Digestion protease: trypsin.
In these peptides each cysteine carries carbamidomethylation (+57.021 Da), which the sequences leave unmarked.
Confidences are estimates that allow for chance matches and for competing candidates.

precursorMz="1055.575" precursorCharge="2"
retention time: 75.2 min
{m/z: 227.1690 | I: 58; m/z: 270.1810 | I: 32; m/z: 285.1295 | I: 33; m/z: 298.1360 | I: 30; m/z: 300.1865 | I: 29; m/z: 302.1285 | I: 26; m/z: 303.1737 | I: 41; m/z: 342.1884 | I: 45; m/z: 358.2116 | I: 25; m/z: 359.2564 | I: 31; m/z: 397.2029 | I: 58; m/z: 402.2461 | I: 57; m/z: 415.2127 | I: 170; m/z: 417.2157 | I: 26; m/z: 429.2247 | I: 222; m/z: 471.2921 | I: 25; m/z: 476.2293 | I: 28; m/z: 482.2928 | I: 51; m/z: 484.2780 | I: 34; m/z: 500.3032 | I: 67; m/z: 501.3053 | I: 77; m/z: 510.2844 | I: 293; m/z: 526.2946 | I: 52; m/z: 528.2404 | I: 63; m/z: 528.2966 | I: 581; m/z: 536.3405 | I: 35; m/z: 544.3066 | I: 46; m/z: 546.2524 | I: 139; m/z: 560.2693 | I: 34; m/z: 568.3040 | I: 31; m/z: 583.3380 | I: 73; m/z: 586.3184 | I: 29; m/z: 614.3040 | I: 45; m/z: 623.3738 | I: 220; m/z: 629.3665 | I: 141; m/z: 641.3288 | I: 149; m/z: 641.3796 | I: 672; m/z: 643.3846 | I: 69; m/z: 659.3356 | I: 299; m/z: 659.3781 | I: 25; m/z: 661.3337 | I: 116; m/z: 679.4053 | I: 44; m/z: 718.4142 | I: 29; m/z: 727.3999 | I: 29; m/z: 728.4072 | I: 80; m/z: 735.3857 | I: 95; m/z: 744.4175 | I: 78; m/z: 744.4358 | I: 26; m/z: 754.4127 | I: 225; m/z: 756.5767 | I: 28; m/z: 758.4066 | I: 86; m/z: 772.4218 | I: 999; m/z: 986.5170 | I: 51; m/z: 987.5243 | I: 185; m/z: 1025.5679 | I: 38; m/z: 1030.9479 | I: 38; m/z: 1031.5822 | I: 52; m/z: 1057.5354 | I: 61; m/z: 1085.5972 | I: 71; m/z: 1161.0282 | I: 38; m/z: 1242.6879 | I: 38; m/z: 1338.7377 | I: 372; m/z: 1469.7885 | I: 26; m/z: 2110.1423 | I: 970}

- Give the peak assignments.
  227.1690 b2; 270.1810 internal-AVV; 300.1865 internal-SVL; 303.1737 y2; 402.2461 y3; 415.2127 internal-IDSV; 429.2247 b4; 484.2780 y4-NH3; 500.3032 a5; 501.3053 y4; 510.2844 b5-H2O; 528.2966 b5; 623.3738 b6-H2O; 629.3665 y6; 641.3796 b6; 735.3857 y14^2; 754.4127 b7-H2O; 758.4066 y7; 772.4218 b7; 986.5170 y9; 1025.5679 b10; 1085.5972 y10; 1338.7377 y13; 1469.7885 y14; 2110.1423 precursor

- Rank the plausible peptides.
  IIDSVLMPGVVVEEGAVVQR - 99%

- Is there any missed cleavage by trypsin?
  The peptide contains none.

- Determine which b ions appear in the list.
  b2, b4, b5, b6, b7 and b10.